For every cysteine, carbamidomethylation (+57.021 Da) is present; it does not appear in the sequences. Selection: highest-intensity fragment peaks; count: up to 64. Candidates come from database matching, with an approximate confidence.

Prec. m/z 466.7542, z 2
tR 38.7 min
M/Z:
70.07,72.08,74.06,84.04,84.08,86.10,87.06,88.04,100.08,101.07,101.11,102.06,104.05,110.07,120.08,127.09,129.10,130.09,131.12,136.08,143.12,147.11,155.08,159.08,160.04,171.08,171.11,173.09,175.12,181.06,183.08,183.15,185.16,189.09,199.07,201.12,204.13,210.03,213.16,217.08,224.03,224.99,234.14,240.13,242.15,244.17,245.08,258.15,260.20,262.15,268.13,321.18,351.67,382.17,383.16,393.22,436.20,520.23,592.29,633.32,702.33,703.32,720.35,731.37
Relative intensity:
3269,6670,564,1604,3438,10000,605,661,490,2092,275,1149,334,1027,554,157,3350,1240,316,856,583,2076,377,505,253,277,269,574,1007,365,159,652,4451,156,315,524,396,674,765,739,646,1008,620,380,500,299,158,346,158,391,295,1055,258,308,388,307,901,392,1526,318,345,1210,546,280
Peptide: VLQGVDSSK
Estimated confidence: secure, 99%
Chemical formula: C39H69N11O15
Calculated monoisotopic mass: 931.4975 Da
Matched intensity: 66%
Bonds covered: 6 of 8
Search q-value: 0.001
Measured neutral mass: 931.494 Da
Fragment annotation: Imm-V 72.08, Imm-Q-NH3 84.04, Imm-K-NH3 84.08, Imm-L/I 86.10, Imm-D 88.04, Imm-Q 101.07, Imm-K 101.11, y1-H2O+ 129.10, y1-NH3+ 130.09, y1+ 147.11, a2+ 185.16, b2+ 213.16, y2+ 234.14, int(LQ) 242.15, y3+ 321.18, y7-H2O++ 351.67, y4+ 436.20, y6+ 592.29, y7-H2O+ 702.33, y7-NH3+ 703.32, y7+ 720.35

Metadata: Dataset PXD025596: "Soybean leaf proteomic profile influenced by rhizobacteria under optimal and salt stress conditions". Origin (species): Glycine max. Conditions of this sample: material: leaf; setting: growth chamber, vermiculite; time: 28 days after planting. The proteins had been digested by trypsin. For these measurements the instrument was Q Exactive HF.